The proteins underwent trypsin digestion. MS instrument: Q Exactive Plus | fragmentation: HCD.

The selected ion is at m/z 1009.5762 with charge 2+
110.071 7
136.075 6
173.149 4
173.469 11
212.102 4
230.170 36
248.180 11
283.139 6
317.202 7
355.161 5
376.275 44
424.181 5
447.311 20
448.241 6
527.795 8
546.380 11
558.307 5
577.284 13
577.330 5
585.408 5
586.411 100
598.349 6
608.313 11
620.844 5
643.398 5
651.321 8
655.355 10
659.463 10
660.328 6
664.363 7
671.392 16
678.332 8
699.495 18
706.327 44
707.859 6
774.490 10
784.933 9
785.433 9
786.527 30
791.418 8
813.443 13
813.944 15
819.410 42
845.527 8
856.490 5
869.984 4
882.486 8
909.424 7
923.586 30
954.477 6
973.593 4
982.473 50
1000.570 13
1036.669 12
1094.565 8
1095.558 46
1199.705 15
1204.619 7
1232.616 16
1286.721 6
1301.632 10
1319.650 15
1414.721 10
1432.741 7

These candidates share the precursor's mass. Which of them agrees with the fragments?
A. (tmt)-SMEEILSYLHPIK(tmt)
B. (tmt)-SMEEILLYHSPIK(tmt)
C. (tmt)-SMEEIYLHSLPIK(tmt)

Which one? C, (tmt)-SMEEIYLHSLPIK(tmt). For the b and y ions, the match counts are 8 for A, 8 for B and 17 for C.

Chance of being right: 99%
Peak annotations: [(110.071, "immonium H"), (136.075, "immonium Y"), (230.170, "intact tag"), (317.202, "b1"), (376.275, "y1"), (448.241, "b2"), (577.284, "b3"), (586.411, "y3"), (651.321, "b9-H2O++"), (660.328, "b9++"), (678.332, "a4"), (699.495, "y4"), (706.327, "b4"), (707.859, "b10-H2O++"), (786.527, "y5"), (791.418, "a5"), (819.410, "b5"), (923.586, "y6"), (954.477, "a6"), (982.473, "b6"), (1000.570, "prec-H2O++"), (1036.669, "y7"), (1095.558, "b7"), (1204.619, "a8"), (1232.616, "b8"), (1301.632, "b9-H2O"), (1319.650, "b9"), (1414.721, "b10-H2O"), (1432.741, "b10")]